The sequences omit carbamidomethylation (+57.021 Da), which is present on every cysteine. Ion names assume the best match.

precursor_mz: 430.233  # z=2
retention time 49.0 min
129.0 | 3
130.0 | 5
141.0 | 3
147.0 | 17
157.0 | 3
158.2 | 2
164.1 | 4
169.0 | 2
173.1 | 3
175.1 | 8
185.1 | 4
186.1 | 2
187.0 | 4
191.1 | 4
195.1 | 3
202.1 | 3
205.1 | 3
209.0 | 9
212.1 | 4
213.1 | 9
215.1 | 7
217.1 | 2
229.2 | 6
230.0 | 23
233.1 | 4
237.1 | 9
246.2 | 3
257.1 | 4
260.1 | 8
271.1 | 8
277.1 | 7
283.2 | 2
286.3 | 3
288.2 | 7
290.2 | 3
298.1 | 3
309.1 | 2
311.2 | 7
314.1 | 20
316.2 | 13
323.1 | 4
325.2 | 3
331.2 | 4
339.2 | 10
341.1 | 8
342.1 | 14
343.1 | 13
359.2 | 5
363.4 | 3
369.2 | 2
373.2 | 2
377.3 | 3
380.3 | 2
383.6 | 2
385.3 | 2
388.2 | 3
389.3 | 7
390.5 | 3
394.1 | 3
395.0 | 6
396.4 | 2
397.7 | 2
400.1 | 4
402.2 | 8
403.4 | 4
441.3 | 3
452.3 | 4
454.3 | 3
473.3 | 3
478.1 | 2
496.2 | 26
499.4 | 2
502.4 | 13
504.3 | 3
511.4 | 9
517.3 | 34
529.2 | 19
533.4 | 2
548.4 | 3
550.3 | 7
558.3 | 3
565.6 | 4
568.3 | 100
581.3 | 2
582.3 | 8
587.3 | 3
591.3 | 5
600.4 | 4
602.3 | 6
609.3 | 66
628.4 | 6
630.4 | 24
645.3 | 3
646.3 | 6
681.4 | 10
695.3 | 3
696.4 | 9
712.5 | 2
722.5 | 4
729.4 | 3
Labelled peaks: 147.0: y1+ +K; 260.1: y2+ +I; 331.2: y3+ +A; 402.2: y4+ +A; 517.3: y5+ +D; 630.4: y6+ +I; 230.0: b2+ +DN; 529.2: b5+ +IDA; 314.1: y3-NH3+; 212.1: b2-H2O+; 213.1: b2-NH3+; 696.4: b7-NH3+
Candidate: DNIDAAIK, probability 99%
Formula: C36H62N10O14
Monoisotopic mass: 858.4447 Da
Intensity explained: 23%
Backbone bonds with an ion: 6 of 7
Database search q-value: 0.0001
Protein's organism: Leishmania donovani
Neutral mass: 858.451 Da

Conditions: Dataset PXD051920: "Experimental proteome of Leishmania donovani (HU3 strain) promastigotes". The sample was sourced from Leishmania donovani. Experimental condition: strain: HU3; material: promastigote cells; time: mid-logarithmic growth phase; medium: RPMI with 10% fetal bovine serum and hemin. Proteolysis: trypsin. Instrument = LTQ Orbitrap Velos. MS2 resolution: low (0.5 m/z tolerance).